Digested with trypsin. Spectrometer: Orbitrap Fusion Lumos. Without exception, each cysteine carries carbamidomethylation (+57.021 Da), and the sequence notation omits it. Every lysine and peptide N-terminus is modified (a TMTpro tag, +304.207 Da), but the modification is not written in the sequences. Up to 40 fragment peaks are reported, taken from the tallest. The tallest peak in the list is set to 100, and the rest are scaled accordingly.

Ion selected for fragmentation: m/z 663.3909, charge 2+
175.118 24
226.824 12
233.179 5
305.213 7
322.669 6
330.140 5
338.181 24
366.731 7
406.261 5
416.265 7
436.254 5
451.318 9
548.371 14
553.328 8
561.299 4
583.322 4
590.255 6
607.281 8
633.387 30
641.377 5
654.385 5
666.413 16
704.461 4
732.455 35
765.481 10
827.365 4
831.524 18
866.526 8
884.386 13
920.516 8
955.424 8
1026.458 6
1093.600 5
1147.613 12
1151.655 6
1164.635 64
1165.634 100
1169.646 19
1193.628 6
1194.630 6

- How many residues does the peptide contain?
  9 residues.

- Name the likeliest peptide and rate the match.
  TFLVTIGDR
Match probability: 99%

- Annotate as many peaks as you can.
  * 175.118 = y1
* 305.213 = whole tag
* 330.140 = y3-NH3
* 406.261 = b1
* 553.328 = b2
* 561.299 = y5
* 654.385 = prec-H2O^2
* 666.413 = b3
* 765.481 = b4
* 866.526 = b5
* 920.516 = y8
* 1151.655 = b8
Probably co-isolated: ASLGVVMAAGGYPGDYR (3+, m/z 663.35): y2 338.181, y5 607.281, b4 633.387, b5 732.455, y7 827.365, b6 831.524, y8 884.386, y9 955.424, y10 1026.458